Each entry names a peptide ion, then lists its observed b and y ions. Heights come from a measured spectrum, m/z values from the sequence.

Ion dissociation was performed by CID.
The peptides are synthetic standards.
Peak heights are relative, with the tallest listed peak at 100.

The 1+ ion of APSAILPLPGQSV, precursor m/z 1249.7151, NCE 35
440.250 3 <b5>
487.251 61 <y5>
553.334 13 <b6>
600.335 2 <y6>
650.387 12 <b7>
697.388 100 <y7>
763.471 82 <b8>
810.472 47 <y8>
860.524 2 <b9>
917.545 5 <b10>
923.556 4 <y9>
994.593 3 <y10>
1045.604 37 <b11>
1081.625 6 <y11>
1132.636 20 <b12>
1178.678 3 <y12>

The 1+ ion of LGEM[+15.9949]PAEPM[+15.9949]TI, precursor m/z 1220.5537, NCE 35
447.191 5 <b4>
477.238 26 <y4>
606.280 3 <y5>
615.281 5 <b6>
744.323 100 <b7>
774.370 49 <y7>
841.376 2 <b8>
921.406 9 <y8>
988.411 7 <b9>
1050.448 2 <y9>
1089.459 13 <b10>
1107.470 2 <y10>

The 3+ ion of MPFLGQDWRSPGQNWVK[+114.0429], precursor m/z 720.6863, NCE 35
229.101 1 <b2>
261.156 34 <y1>
330.677 2 <y4^2+>
360.224 15 <y2>
376.169 9 <b3>
423.217 1 <y6^2+>
471.743 2 <y7^2+>
489.253 9 <b4>
515.259 2 <y8^2+>
546.303 10 <y3>
566.274 7 <b9^2+>
593.310 2 <y9^2+>
609.790 13 <b10^2+>
658.316 11 <b11^2+>
660.346 7 <y4>
674.333 6 <b6>
686.349 100 <y10^2+>
743.863 5 <y11^2+>
750.856 9 <b13^2+>
788.405 9 <y5>
789.360 48 <b7>
807.892 22 <y12^2+>
836.403 55 <y13^2+>
845.426 4 <y6>
892.945 27 <y14^2+>
900.917 44 <b15^2+>
942.479 28 <y7>
950.452 45 <b16^2+>
966.479 38 <y15^2+>
975.439 3 <b8>
1015.006 18 <y16^2+>
1029.511 4 <y8>
1131.540 2 <b9>
1218.572 2 <b10>

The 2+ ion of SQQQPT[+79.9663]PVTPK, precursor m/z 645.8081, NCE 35
216.098 10 <b2>
244.166 18 <y2>
344.156 14 <b3>
345.213 27 <y3>
410.204 5 <y7^2+>
444.282 2 <y4>
472.215 46 <b4>
474.234 2 <y8^2+>
538.263 23 <y9^2+>
541.334 11 <y5>
569.268 6 <b5>
602.292 2 <y10^2+>
722.348 8 <y6>
750.282 3 <b6>
819.401 100 <y7>
946.403 18 <b8>
947.460 27 <y8>
1047.451 25 <b9>
1075.518 3 <y9>
1144.503 2 <b10>

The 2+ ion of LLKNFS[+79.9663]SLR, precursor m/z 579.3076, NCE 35
175.119 6 <y1>
227.175 7 <b2>
288.203 3 <y2>
355.270 9 <b3>
375.235 28 <y3>
435.710 1 <b7^2+>
466.223 100 <y7^2+>
469.313 17 <b4>
492.252 2 <b8^2+>
522.766 28 <y8^2+>
542.233 15 <y4>
616.382 10 <b5>
689.302 12 <y5>
803.345 34 <y6>
870.412 3 <b7>
931.440 18 <y7>
983.496 6 <b8>

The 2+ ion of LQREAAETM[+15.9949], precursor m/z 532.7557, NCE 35
166.053 28 <y1>
242.150 7 <b2>
267.101 64 <y2>
396.144 17 <y3>
398.251 10 <b3>
450.233 19 <b8^2+>
467.181 23 <y4>
476.214 19 <y8^2+>
527.294 4 <b4>
598.331 33 <b5>
667.260 6 <y6>
669.368 51 <b6>
798.410 100 <b7>
823.361 22 <y7>
899.458 67 <b8>

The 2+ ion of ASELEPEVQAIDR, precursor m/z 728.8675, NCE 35
288.119 2 <b3>
290.146 2 <y2>
401.203 4 <b4>
403.230 1 <y3>
464.248 2 <y8^2+>
474.267 4 <y4>
530.246 27 <b5>
585.312 1 <y10^2+>
602.326 5 <y5>
649.833 2 <y11^2+>
701.394 2 <y6>
855.409 4 <b8>
927.489 100 <y8>
983.468 2 <b9>
1054.505 1 <b10>
1056.532 13 <y9>
1167.589 3 <b11>
1169.616 3 <y10>

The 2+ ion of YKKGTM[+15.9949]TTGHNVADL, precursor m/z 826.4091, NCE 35
292.166 4 <b2>
477.282 3 <b4>
531.277 3 <y5>
561.274 1 <b10^2+>
618.296 4 <b11^2+>
668.336 18 <y6>
680.830 16 <y13^2+>
703.348 31 <b13^2+>
725.365 9 <b6>
744.877 3 <y14^2+>
760.862 100 <b14^2+>
927.460 7 <b8>
984.482 1 <b9>
1074.488 1 <y10>
1121.541 6 <b10>
1175.536 1 <y11>
1232.558 10 <y12>
1235.584 3 <b11>
1360.653 4 <y13>

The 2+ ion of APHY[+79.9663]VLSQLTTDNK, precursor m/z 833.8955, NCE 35
261.156 2 <y2>
376.183 1 <y3>
477.230 4 <y4>
549.186 2 <b4>
578.278 4 <y5>
648.254 2 <b5>
691.362 4 <y6>
703.821 1 <b12^2+>
749.851 100 <y12^2+>
760.843 2 <b13^2+>
761.338 6 <b6>
798.377 6 <y13^2+>
819.421 3 <y7>
848.370 1 <b7>
906.453 7 <y8>
976.429 3 <b8>
1019.537 6 <y9>
1089.513 5 <b9>
1118.605 4 <y10>
1190.561 2 <b10>
1361.635 4 <y11>
1406.635 3 <b12>

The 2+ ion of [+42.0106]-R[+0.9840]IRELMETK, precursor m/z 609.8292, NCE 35
200.103 4 <b1>
248.160 43 <y2>
311.167 1 <y5^2+>
313.187 2 <b2>
356.211 2 <b5^2+>
377.203 4 <y3>
453.739 2 <y7^2+>
469.288 5 <b3>
486.253 1 <b7^2+>
508.244 13 <y4>
510.281 6 <y8^2+>
536.776 6 <b8^2+>
598.331 8 <b4>
621.328 11 <y5>
711.415 13 <b5>
750.370 12 <y6>
842.455 24 <b6>
906.471 3 <y7>
971.498 100 <b7>
1019.555 8 <y8>
1072.546 23 <b8>

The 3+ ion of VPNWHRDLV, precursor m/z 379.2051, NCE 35
346.197 11 <y3>
470.243 5 <y7^2+>
509.764 4 <b8^2+>
518.770 100 <y8^2+>

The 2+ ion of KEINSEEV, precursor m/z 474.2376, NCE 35
243.140 1 <b4^2+>
247.129 10 <y2>
258.145 3 <b2>
351.177 3 <b6^2+>
371.229 20 <b3>
376.171 4 <y3>
415.698 49 <b7^2+>
463.203 14 <y4>
485.272 11 <b4>
572.304 7 <b5>
577.246 12 <y5>
690.330 5 <y6>
701.346 38 <b6>
830.389 100 <b7>

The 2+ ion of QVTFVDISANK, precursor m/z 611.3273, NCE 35
228.134 13 <b2>
332.193 9 <y3>
419.225 52 <y4>
447.240 4 <y8^2+>
497.764 9 <y9^2+>
532.309 26 <y5>
575.319 4 <b5>
647.336 100 <y6>
746.404 61 <y7>
803.430 4 <b7>
893.473 22 <y8>
994.520 65 <y9>